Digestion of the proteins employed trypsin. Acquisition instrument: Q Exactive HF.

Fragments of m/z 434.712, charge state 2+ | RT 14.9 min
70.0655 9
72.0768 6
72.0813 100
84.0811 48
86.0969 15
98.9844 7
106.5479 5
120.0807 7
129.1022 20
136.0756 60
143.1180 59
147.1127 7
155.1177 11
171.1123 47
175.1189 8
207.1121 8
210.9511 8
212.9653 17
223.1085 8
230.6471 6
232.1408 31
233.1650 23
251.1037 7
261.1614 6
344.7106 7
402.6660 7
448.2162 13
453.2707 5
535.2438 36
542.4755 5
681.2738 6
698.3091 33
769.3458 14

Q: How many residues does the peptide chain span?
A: It contains 8 residues.

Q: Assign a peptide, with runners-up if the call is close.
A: VAYSTDGR, probability 0.99

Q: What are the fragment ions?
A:
mz,ion
175.1189,y1
232.1408,y2
448.2162,y4
535.2438,y5
698.3091,y6
769.3458,y7
171.1123,b2
143.1180,a2
223.1085,YS-CO internal
251.1037,YS internal
72.0813,imm(V)
136.0756,imm(Y)

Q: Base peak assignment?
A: That peak, m/z 72.0813, is imm(V): the immonium ion of valine.

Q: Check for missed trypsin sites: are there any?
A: No, none.

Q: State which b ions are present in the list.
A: b2.